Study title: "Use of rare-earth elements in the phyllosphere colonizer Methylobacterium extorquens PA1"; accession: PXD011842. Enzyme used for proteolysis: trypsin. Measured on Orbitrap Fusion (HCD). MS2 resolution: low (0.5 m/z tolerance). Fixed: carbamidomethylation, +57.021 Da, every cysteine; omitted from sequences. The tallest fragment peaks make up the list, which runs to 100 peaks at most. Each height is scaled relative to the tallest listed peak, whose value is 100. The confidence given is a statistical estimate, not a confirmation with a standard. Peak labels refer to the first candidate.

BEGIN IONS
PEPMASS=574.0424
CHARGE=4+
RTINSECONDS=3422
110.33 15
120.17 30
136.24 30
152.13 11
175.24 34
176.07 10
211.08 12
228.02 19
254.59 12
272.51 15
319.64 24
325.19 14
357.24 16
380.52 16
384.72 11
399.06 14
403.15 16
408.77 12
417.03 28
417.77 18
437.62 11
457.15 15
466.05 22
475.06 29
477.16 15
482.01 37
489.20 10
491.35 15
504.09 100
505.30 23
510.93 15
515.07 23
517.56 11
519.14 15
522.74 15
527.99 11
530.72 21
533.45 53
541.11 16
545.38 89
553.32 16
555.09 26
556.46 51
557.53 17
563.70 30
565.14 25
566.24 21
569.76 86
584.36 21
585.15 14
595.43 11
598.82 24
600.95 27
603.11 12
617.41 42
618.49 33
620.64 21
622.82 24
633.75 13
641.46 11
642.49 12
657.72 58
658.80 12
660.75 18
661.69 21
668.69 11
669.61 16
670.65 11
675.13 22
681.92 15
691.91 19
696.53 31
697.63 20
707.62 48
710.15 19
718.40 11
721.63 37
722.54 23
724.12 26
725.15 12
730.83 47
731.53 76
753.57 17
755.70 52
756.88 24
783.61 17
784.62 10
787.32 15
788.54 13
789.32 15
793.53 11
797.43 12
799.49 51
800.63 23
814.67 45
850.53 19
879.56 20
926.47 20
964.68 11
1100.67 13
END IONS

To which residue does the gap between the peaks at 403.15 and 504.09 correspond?
A gap of 100.94 fits threonine (T), residue mass 101.05.

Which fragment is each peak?
175.24 y1
403.15 y3
504.09 y4
657.72 y11++
730.83 y12++
799.49 y13++
533.45 y13+++
595.43 b5
696.53 b6
617.41 b10-H2O++
569.76 precursor-H2O++++
120.17 Imm-F
136.24 Imm-Y

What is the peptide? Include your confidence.
DRPLLTHFDRNGFGYTLDR - 99%